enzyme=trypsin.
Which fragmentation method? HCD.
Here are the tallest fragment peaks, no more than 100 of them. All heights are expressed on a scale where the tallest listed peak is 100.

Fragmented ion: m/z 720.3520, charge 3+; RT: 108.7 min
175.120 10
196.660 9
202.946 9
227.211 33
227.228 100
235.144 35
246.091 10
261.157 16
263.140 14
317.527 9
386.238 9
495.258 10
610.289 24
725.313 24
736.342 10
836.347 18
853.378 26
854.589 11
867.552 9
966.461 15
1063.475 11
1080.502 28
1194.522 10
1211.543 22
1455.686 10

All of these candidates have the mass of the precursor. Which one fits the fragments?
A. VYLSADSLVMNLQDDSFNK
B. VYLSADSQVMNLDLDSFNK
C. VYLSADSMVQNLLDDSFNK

A - VYLSADSLVMNLQDDSFNK.

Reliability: very strong
Explained peaks:
* 235.14 = a2
* 246.09 = int. MN
* 261.16 = y2
* 263.14 = b2
* 495.26 = y4
* 610.29 = y5
* 725.31 = y6
* 836.35 = y7-NH3
* 853.38 = y7
* 966.46 = y8
* 1063.48 = y9-NH3
* 1080.50 = y9
* 1194.52 = y10-NH3
* 1211.54 = y10